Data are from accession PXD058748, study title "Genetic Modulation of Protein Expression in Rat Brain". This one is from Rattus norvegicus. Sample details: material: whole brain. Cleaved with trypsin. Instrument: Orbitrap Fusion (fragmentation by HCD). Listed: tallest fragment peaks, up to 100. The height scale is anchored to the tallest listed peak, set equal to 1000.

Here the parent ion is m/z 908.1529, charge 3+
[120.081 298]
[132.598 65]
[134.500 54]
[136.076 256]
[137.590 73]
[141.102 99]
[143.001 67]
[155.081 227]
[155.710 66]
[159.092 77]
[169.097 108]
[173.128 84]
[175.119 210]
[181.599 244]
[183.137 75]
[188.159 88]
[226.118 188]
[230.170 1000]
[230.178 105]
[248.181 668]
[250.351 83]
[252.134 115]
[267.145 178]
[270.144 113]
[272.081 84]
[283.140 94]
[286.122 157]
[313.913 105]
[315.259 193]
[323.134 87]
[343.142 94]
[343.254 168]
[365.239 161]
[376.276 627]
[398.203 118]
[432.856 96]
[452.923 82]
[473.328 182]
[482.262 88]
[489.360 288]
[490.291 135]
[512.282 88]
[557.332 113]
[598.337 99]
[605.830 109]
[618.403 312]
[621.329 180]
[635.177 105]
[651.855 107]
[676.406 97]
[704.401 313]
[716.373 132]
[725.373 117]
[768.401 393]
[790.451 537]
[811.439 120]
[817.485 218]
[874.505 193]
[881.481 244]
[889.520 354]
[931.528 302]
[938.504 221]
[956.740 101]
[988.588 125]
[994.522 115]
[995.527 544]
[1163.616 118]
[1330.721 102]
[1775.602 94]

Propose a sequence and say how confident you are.
(tmt)-IM(ox)MFIGGPATQGPGMVVGDELK(tmt) (98%)

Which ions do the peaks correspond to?
376.276 y1; 489.360 y2; 618.403 y3; 790.451 y5; 889.520 y6; 988.588 y7; 1330.721 y11; 343.254 b1; 490.291 b2; 621.329 b3; 768.401 b4; 881.481 b5; 938.504 b6; 995.527 b7; 1163.616 b9; 557.332 b3-CH4SO; 704.401 b4-CH4SO; 817.485 b5-CH4SO; 874.505 b6-CH4SO; 931.528 b7-CH4SO; 315.259 a1; 226.118 internal GPA; 252.134 internal PAT-H2O; 270.144 internal PAT; 283.140 internal QGP; 286.122 internal PGM; 343.142 internal GPGM; 398.203 internal PATQ; 120.081 F immonium; 230.170 cleaved tag

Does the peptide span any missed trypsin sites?
No.

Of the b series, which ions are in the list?
b1, b2, b3, b4, b5, b6, b7 and b9.

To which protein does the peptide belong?
Protein transport protein SEC23 (Sec23a, F7F6X6), residues 286 to 307.